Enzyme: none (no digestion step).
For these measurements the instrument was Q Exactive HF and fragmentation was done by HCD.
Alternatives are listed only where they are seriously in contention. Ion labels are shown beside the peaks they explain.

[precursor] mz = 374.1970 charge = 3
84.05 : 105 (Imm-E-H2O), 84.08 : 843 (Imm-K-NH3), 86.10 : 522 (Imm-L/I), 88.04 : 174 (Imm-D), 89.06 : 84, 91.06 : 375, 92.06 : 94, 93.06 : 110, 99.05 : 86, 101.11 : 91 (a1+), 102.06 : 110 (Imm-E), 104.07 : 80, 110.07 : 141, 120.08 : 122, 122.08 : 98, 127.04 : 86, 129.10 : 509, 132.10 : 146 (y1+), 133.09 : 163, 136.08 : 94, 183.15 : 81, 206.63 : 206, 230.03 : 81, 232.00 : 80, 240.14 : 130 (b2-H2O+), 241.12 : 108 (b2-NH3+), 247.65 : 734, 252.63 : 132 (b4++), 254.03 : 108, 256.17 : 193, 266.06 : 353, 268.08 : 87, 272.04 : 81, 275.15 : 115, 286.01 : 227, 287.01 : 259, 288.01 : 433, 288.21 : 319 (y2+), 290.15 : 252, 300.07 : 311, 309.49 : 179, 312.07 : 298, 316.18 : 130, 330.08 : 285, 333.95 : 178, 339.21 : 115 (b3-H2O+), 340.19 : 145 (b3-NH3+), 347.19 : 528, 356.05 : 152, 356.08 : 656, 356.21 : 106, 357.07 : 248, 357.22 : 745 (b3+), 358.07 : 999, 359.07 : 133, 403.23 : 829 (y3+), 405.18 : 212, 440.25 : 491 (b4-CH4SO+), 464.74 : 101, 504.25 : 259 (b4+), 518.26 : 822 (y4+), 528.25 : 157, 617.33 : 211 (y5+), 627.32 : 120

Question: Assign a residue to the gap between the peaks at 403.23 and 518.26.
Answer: The two peaks differ by 115.03; this matches aspartate (D), residue mass 115.03.

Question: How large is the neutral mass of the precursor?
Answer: Multiplying (m/z − 1.00728) by 3 gives a neutral mass of 1119.569 Da.

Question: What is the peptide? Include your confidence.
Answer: KEVM(ox)VDDRL, 99%

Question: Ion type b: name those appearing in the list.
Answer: b3 and b4.

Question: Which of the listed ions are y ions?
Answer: y1, y2, y3, y4 and y5.

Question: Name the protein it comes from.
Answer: Ras-related protein Rab-7a (RAB7A, P51149), residues 48 to 56.

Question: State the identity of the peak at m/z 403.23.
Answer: m/z 403.23 is due to y3+, that is, the last 3 residues (DRL), charge 1+.